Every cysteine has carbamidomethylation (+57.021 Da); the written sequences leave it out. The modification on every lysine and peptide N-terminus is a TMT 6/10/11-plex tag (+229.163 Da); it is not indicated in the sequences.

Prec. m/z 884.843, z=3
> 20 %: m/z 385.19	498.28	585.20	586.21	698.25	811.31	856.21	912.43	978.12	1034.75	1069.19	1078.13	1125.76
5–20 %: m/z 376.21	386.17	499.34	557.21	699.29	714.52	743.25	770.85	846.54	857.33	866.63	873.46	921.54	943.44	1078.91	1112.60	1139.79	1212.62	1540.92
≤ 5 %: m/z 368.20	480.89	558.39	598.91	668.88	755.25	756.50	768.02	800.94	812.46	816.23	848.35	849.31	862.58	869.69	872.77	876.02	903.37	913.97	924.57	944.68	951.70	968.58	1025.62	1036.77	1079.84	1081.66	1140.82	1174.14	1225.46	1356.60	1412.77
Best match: GGNVWLSPVGCALSTLLISIPLR, 0.99
Source protein: Biotin--protein ligase (HLCS, P50747) | Location: 509-531
Annotated peaks: 385.19 (y3), 386.17 (y3 iso1), 498.28 (y4), 499.34 (y4 iso1), 557.21 (b4), 558.39 (b4 iso1), 585.20 (y5), 586.21 (y5 iso1), 698.25 (y6), 699.29 (y6 iso1), 714.52 (b12²⁺), 743.25 (b5), 770.85 (b13²⁺), 811.31 (y7), 812.46 (y7 iso1), 846.54 (y16-H2O²⁺), 856.21 (b6), 857.33 (b6 iso1), 912.43 (b16-H2O²⁺), 921.54 (b16²⁺), 924.57 (y8), 943.44 (b7), 978.12 (b17²⁺), 1034.75 (b18²⁺), 1069.19 (b19-H2O²⁺), 1078.13 (b19²⁺), 1112.60 (y10), 1125.76 (b20-H2O²⁺), 1174.14 (b21-H2O²⁺), 1225.46 (y11), 1356.60 (b11)

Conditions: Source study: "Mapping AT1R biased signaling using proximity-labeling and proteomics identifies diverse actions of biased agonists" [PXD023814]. Organism(s): Homo sapiens. Sample details: material: cells (streptavidin-enriched proximity-labeled proteins); genotype: doxycycline-inducible AT1R-APEX overexpression; extract: biotin-streptavidin enrichment; method: TMT multiplexed labeling, Orbitrap. Proteolytic enzyme: trypsin. Fragmentation = CID. Low-resolution MS/MS; allow 0.5 m/z on fragment masses.